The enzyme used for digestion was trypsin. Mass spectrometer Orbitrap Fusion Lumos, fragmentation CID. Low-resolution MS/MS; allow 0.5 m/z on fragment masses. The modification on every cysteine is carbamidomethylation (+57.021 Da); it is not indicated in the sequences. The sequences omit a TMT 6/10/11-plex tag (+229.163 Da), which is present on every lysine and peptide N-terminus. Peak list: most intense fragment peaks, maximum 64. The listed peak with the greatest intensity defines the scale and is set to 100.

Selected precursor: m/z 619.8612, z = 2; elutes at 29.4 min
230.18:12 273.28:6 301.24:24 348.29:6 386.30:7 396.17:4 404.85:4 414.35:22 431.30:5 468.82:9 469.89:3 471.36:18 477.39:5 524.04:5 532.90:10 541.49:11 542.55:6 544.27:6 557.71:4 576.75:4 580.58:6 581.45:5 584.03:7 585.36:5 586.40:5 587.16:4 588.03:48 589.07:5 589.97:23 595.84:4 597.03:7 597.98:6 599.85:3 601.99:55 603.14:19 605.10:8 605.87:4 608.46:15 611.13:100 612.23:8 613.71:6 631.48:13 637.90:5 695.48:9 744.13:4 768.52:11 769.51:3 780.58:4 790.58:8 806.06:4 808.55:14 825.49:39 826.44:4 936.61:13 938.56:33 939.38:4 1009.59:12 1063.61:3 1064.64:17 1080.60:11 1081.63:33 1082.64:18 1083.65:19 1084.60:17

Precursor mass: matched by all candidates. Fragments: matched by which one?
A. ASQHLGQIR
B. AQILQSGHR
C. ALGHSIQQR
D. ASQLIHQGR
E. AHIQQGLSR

C, peptide ALGHSIQQR. Tally of matched b and y ions: 6 for A, 7 for B, 19 for C, 5 for D and 5 for E.

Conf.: confident, 99%
Peak annotations: 273.28 a1; 301.24 b1; 386.30 a2; 414.35 b2; 431.30 y3; 468.82 b7^2; 471.36 b3; 532.90 b8^2; 608.46 b4; 611.13 precursor-18^2; 631.48 y5; 695.48 b5; 768.52 y6; 769.51 y6 isotope; 780.58 a6; 790.58 b6-18; 808.55 b6; 825.49 y7; 826.44 y7 isotope; 936.61 b7; 938.56 y8; 939.38 y8 isotope; 1064.64 b8